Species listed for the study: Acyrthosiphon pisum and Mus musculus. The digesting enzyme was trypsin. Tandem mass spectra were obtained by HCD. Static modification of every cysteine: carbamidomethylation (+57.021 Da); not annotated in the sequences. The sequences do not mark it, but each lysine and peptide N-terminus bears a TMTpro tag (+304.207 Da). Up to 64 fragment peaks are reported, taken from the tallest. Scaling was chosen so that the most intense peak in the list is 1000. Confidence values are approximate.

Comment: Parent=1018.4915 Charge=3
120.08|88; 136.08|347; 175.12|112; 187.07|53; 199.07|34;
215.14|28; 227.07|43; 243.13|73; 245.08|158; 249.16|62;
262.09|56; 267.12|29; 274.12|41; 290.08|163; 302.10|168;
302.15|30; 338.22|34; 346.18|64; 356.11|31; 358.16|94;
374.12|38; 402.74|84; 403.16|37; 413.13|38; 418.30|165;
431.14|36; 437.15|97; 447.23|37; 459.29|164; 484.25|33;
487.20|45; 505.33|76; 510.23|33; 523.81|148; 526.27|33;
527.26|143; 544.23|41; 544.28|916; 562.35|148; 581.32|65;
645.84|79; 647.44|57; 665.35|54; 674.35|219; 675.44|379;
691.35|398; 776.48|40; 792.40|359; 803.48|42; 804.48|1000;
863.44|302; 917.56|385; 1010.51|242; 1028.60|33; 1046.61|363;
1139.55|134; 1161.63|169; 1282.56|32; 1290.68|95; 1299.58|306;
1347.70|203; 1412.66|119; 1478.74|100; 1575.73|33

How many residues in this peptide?
Its length is 24 residues.

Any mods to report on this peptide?
Nope.

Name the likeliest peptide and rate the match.
#1 LSGLELEDEGMYICEFATFPTGNR (confidence 99%)

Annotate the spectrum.
175.12 y1 +R | 346.18 y3 +GN | 447.23 y4 +T | 544.28 y5 +P | 691.35 y6 +F | 792.40 y7 +T | 863.44 y8 +A | 1010.51 y9 +F | 1139.55 y10 +E | 1299.58 y11 +C | 1412.66 y12 +I | 1575.73 y13 +Y | 418.30 b1 +L | 505.33 b2 +S | 562.35 b3 +G | 675.44 b4 +L | 804.48 b5 +E | 917.56 b6 +L | 1046.61 b7 +E | 1161.63 b8 +D | 1290.68 b9 +E | 1347.70 b10 +G | 1478.74 b11 +M | 526.27 y5-H2O | 527.26 y5-NH3 | 1282.56 y11-NH3 | 1028.60 b7-H2O | 647.44 a4 | 776.48 a5 | 187.07 internal EG | 215.14 internal LE-CO | 227.07 internal ED-H2O | 243.13 internal LE | 245.08 internal ED | 262.09 internal CE-CO | 274.12 internal IC | 290.08 internal CE | 302.10 internal DEG | 356.11 internal EDE-H2O | 358.16 internal LED | 374.12 internal EDE | 403.16 internal ICE | 431.14 internal EDEG | 437.15 internal CEF | 487.20 internal ELED | 120.08 imm. F | 136.08 imm. Y

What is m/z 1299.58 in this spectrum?
The ion at m/z 1299.58 is y11, corresponding to the last 11 residues (CEFATFPTGNR), charge 1+.

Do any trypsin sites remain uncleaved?
Count: 0.

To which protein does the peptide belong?
Nectin-1 (Nectin1, Q9JKF6, Mus musculus), residues 111 to 134.